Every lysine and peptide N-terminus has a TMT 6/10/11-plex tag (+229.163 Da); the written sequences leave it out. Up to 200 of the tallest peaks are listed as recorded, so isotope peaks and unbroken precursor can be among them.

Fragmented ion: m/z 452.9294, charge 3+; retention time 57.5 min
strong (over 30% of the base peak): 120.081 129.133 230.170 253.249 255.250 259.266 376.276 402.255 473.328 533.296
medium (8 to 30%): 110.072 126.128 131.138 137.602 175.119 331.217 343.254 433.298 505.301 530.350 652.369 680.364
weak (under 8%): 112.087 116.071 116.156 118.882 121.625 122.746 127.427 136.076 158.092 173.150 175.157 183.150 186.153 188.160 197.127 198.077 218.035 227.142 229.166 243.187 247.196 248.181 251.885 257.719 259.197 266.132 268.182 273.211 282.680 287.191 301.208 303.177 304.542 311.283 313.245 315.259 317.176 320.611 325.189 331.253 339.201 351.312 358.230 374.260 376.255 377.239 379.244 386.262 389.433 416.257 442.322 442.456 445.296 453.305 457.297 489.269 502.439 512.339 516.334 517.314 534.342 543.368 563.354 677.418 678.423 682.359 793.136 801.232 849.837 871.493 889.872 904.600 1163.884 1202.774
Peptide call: TAMFFGPK (high, 99%)
Chemical formula: C59[13C]8H103N11[15N]2O14S
Theoretical neutral mass: 1355.7677 Da
Precursor error: -1.0 ppm
Explained intensity: 56%
Backbone bonds with an ion: 7 of 7
From protein: (S)-hydroxynitrile lyase (KIW84_042723, A0A9D4XFZ5)
Position in protein: 148-155
Neutral mass: 1355.766 Da
Order taken from the database: none
Peak annotations:
immonium F	120.08
whole tag	230.17
y1	376.28
b3	533.30
b2	402.26
tag reporter	129.13
y2	473.33
tag reporter	126.13
tag reporter	131.14
b4	680.36
y3	530.35
a4	652.37
a3	505.30
b1	331.22
a2	374.26
y4	677.42
y3-H2O	512.34
y4 iso1	678.42

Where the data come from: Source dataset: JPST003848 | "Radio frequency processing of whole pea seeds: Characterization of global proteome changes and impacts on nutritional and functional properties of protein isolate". This sample is of Lathyrus oleraceus subsp. oleraceus origin. Recorded for this sample: material: seed protein isolate. Cleavage enzyme: trypsin. Recorded on Q Exactive.